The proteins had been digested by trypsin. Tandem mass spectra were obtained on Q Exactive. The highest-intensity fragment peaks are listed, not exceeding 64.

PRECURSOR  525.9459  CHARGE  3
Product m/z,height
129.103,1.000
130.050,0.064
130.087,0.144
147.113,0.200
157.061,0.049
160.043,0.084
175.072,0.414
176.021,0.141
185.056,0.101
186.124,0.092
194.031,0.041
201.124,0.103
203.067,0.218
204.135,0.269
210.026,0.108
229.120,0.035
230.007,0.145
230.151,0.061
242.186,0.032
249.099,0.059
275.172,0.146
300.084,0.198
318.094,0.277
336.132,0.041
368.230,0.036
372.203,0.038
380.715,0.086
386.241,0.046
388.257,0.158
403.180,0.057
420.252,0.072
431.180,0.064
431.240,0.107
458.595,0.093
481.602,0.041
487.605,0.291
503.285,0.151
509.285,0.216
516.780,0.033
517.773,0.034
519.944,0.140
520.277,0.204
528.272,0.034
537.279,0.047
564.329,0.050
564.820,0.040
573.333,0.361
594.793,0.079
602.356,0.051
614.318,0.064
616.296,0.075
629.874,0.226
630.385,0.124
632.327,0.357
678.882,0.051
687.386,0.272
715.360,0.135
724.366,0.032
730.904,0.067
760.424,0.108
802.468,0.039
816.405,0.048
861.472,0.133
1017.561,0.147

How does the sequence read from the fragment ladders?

The precursor at m/z 525.9459 with charge 3+ has a neutral mass of 1574.816 Da.

y ions read from the C-terminal end; the starting point is water plus a proton (19.018):
y1 147.113: +128.095 = K
y2 204.135: +57.022 = G
y3 275.172: +71.037 = A
y4 388.257: +113.085 = L/I
y5 503.285: +115.028 = D
y6 632.327: +129.042 = E
y7 760.424: +128.097 = K
y8 861.472: +101.048 = T
y ion 1017.561: +156.089 = a gap (could be R, or G + V, in either order)
Intact peptide (MH+) less the final y ion: 558.26 = a stretch of undetermined residues

We read the b series from the N-terminus, starting from a proton (1.007):
b2 203.067: +202.060 = a gap (could be A + M, or D + S, in either order)
b3 318.094: +115.027 = D
b4 431.180: +113.086 = L/I
b6 616.296: +185.116 = a gap (could be G + K, in either order)
b7 715.360: +99.064 = V

Between the cleavages of b 431.180 and y 1017.561, by the precursor mass: 128.09 = K
Between the cleavages of b 616.296 and y 1017.561, by the precursor mass: 57.03 = G

The steps fix <202.060>DLKGVTKEDLAGK, where a mass stands for residues that they leave open. L stands for leucine or isoleucine, which have the same mass.

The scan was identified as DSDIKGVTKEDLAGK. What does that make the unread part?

202.060: DS, 202.059 by calculation
The peptide's calculated mass is 1574.815 Da.

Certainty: high, 99%
What each peak is: y1 (147.11), y2 (204.14), y3 (275.17), y4 (388.26), y5 (503.29), y6 (632.33), y7 (760.42), y7++ (380.72), y8 (861.47), y8++ (431.24), y10 (1017.56), y10++ (509.29), y11++ (573.33), y12++ (629.87), y12+++ (420.25), y13++ (687.39), y13+++ (458.60), y14++ (730.90), y14+++ (487.61), b2 (203.07), b3 (318.09), b4 (431.18), b6 (616.30), b7 (715.36), b10++ (537.28), b11++ (594.79), y1-H2O (129.10), y1-NH3 (130.09), y2-H2O (186.12), y6-H2O (614.32), y7-NH3++ (372.20), y11-H2O++ (564.33), y11-NH3++ (564.82), b2-H2O (185.06), b3-H2O (300.08), b10-H2O++ (528.27), a2 (175.07), precursor-H2O+++ (519.94), precursor-NH3+++ (520.28), internal-VT (201.12), internal-DI (229.12), internal-TK (230.15), internal-IK (242.19), internal-KGVT (386.24)